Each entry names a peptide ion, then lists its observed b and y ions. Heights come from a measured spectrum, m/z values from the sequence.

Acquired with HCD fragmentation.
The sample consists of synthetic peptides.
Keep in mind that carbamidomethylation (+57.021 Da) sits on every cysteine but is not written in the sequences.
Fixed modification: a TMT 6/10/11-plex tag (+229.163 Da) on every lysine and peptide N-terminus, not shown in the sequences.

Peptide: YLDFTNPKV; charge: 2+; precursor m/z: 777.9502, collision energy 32
393.234 [52] "b_1",
475.344 [6] "y_2",
506.318 [30] "b_2",
572.397 [82] "y_3",
621.345 [100] "b_3",
686.440 [32] "y_4",
719.411 [53] "b_8 2+",
768.413 [22] "b_4",
787.488 [18] "y_5",
869.461 [21] "b_5",
934.556 [62] "y_6",
983.504 [39] "b_6",
1049.583 [31] "y_7",
1080.556 [4] "b_7",
1162.667 [30] "y_8"

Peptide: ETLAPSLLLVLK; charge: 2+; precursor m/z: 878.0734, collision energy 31
359.213 [19] "b_1",
376.276 [29] "y_1",
460.260 [18] "b_2",
489.360 [28] "y_2",
573.345 [38] "b_3",
588.428 [17] "y_3",
644.382 [100] "b_4",
701.512 [14] "y_4",
814.596 [11] "y_5",
828.466 [6] "b_6",
927.680 [2] "y_6",
941.551 [12] "b_7",
1014.712 [4] "y_7",
1054.635 [15] "b_8",
1111.765 [86] "y_8",
1167.719 [14] "b_9",
1182.802 [28] "y_9",
1266.787 [18] "b_10",
1295.886 [11] "y_10",
1379.871 [8] "b_11",
1396.934 [12] "y_11"

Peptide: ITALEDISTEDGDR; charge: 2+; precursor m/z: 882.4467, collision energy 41
175.119 [66] "y_1",
290.146 [2] "y_2",
343.254 [34] "b_1",
347.167 [100] "y_3",
444.302 [28] "b_2",
462.194 [14] "y_4",
515.339 [32] "b_3",
591.237 [3] "y_5",
628.423 [19] "b_4",
692.285 [4] "y_6",
757.466 [11] "b_5",
779.317 [7] "y_7",
872.493 [45] "b_6",
892.401 [34] "y_8",
985.577 [5] "b_7",
1007.428 [7] "y_9",
1072.609 [2] "b_8",
1136.470 [3] "y_10",
1249.554 [3] "y_11",
1320.591 [4] "y_12",
1417.726 [2] "b_11",
1421.639 [9] "y_13",
1589.774 [2] "b_13"

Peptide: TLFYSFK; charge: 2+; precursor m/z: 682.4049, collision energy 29
331.218 [85] "b_1",
376.276 [45] "y_1",
444.302 [89] "b_2",
523.344 [37] "y_2",
591.370 [87] "b_3",
610.376 [73] "y_3",
754.434 [54] "b_4",
773.440 [100] "y_4",
841.466 [30] "b_5",
920.508 [96] "y_5",
988.534 [15] "b_6",
1033.592 [78] "y_6"

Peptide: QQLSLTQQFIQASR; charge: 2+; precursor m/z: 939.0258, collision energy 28
175.119 [25] "y_1",
333.188 [25] "y_3",
358.229 [100] "b_1",
461.247 [38] "y_4",
486.287 [88] "b_2",
574.331 [12] "y_5",
599.371 [75] "b_3",
686.403 [100] "b_4",
721.399 [25] "y_6",
799.488 [50] "b_5",
849.458 [25] "y_7",
900.535 [25] "b_6",
1028.594 [25] "b_7",
1078.564 [38] "y_9",
1156.652 [25] "b_8",
1191.648 [12] "y_10",
1278.680 [50] "y_11",
1303.721 [12] "b_9",
1391.764 [12] "y_12",
1416.805 [12] "b_10",
1519.823 [25] "y_13"

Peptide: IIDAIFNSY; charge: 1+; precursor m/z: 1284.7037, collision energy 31
343.254 [30] "b_1",
456.338 [19] "b_2",
571.365 [99] "b_3",
642.402 [100] "b_4",
755.486 [72] "b_5",
902.555 [27] "b_6",
1016.598 [18] "b_7",
1103.630 [7] "b_8"

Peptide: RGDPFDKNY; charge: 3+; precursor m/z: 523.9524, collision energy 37
182.081 [2] "y_1",
193.639 [1] "b_1 2+",
222.150 [2] "b_2 2+",
279.664 [100] "b_3 2+",
328.190 [1] "b_4 2+",
386.271 [2] "b_1",
401.724 [1] "b_5 2+",
459.238 [9] "b_6 2+",
558.320 [6] "b_3",
637.867 [1] "b_7 2+",
653.382 [9] "y_3",
915.477 [1] "y_5",
917.468 [3] "b_6",
1012.530 [16] "y_6"

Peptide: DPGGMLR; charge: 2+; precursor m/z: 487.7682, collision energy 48
175.119 [94] "y_1",
267.147 [40] "y_5 2+",
288.203 [6] "y_2",
345.197 [100] "b_1",
419.243 [3] "y_3",
442.250 [3] "b_2",
476.265 [4] "y_4",
499.271 [15] "b_3",
533.286 [8] "y_5",
556.293 [72] "b_4",
630.339 [97] "y_6",
687.333 [10] "b_5"